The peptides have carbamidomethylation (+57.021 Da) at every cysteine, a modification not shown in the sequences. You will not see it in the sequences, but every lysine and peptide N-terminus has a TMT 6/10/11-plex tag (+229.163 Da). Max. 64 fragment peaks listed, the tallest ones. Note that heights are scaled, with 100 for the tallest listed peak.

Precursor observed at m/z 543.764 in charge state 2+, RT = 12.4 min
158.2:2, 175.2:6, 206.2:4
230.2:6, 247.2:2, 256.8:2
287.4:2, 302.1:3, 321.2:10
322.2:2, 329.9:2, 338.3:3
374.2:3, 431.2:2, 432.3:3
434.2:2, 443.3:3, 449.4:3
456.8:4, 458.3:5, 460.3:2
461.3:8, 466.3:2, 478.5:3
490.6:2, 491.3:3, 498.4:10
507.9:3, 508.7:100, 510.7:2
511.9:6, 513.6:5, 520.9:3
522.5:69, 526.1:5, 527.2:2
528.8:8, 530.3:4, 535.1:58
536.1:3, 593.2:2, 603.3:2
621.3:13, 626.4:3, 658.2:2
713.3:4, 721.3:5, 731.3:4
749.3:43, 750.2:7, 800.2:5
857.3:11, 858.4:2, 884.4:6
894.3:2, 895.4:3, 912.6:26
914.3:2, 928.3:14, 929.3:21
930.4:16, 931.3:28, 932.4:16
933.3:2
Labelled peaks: y1 +R 175.2, y2 +Y 338.3, y3 +Q 466.3, y4 +C 626.4, y5 +S 713.3, y6 +S 800.2, b1 +G 287.4, b2 +S 374.2, b3 +S 461.3, b4 +C 621.3, b5 +Q 749.3, b6 +Y 912.6, y2-NH3 321.2, b3-H2O 443.3, b4-H2O 603.3, b5-H2O 731.3, b6-NH3 895.4, a6 884.4, parent-H2O^2 535.1, b5 isotope 750.2
Candidates, best first:
1. GSSCQYR 99%
PTMs: only the fixed ones
Monoisotopic mass: 1085.5127 Da
Explained intensity: 35%
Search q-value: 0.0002
From protein: Disintegrin and metalloproteinase domain-containing protein 15 (Adam15, O88839)
Protein positions: 731-737
Protein's organism: Mus musculus

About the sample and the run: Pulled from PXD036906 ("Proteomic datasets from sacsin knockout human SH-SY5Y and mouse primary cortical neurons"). The sample was prepared from Mus musculus. Proteolysis was carried out with trypsin. Fragmentation = CID. Fragments were measured at unit resolution, so match them within 0.5 m/z.